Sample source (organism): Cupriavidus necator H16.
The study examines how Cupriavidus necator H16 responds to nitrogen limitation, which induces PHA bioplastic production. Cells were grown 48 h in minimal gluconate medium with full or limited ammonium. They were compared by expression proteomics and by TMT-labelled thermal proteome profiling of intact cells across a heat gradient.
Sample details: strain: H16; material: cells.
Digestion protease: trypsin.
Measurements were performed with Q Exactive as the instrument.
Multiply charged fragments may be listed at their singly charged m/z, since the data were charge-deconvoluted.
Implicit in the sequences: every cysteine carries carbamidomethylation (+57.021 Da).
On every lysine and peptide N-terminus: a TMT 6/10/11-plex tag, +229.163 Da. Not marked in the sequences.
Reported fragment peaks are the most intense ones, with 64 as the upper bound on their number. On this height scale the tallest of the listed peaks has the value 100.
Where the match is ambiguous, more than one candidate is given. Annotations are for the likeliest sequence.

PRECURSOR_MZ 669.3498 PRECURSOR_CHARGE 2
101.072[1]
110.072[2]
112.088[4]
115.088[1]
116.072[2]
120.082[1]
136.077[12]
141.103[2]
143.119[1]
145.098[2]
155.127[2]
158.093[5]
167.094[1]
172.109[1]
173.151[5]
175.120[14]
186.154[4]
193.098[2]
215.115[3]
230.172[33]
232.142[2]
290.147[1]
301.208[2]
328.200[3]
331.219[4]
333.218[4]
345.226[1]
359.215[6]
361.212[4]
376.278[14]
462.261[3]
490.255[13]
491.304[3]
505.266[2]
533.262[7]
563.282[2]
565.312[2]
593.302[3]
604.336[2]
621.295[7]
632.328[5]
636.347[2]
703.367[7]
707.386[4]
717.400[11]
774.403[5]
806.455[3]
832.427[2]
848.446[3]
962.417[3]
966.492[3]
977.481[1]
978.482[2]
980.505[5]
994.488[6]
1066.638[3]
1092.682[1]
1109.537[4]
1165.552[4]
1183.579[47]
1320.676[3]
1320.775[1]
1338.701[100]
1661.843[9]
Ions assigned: 376.278 (y1+ +K); 491.304 (y2+ +D); 717.400 (y4+ +PE); 848.446 (y5+ +M); 977.481 (y6+ +E); 361.212 (b1+ +M); 490.255 (b2+ +E); 621.295 (b3+ +M); 962.417 (b6+ +PED); 333.218 (a1+); 462.261 (a2+); 593.302 (a3+); 230.172 (whole tag)
Best candidate: MEMPEDK
Confidence: 90%
Explained intensity: 25%
Backbone bonds with an ion: 5 of 6
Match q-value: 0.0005
Precursor neutral mass: 1336.685 Da